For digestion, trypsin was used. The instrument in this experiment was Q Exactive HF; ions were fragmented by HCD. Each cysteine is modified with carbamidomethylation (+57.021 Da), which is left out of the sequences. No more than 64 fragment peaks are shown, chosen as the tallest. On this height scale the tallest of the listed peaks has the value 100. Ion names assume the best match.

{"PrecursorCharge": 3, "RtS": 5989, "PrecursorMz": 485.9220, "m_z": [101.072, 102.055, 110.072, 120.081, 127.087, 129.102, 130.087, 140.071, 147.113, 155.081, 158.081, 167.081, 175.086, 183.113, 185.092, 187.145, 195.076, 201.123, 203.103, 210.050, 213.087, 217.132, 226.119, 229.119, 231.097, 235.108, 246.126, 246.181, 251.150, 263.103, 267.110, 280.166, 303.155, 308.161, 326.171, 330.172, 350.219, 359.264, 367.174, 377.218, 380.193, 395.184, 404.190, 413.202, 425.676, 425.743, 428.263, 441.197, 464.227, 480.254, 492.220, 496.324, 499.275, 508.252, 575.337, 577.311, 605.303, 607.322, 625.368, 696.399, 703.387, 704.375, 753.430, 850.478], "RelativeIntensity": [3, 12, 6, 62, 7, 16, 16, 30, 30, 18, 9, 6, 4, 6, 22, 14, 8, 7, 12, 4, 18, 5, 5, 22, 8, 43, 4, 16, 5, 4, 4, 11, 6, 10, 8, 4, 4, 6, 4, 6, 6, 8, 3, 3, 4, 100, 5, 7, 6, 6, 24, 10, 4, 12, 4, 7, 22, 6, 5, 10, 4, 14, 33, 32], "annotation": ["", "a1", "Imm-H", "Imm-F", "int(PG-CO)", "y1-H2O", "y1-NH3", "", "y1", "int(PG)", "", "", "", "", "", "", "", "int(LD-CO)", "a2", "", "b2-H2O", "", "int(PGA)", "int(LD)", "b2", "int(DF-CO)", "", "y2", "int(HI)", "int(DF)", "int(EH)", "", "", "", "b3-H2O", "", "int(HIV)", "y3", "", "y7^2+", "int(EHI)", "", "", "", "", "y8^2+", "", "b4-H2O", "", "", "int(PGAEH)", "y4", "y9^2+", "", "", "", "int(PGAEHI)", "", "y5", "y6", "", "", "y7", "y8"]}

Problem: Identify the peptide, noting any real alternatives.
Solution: ETLDFPGAEHIVK (very strong)

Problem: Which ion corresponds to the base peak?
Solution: m/z 425.743 is labelled y8^2+, which refers to the last 8 residues (PGAEHIVK), charge 2+.

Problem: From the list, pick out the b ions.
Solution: b2.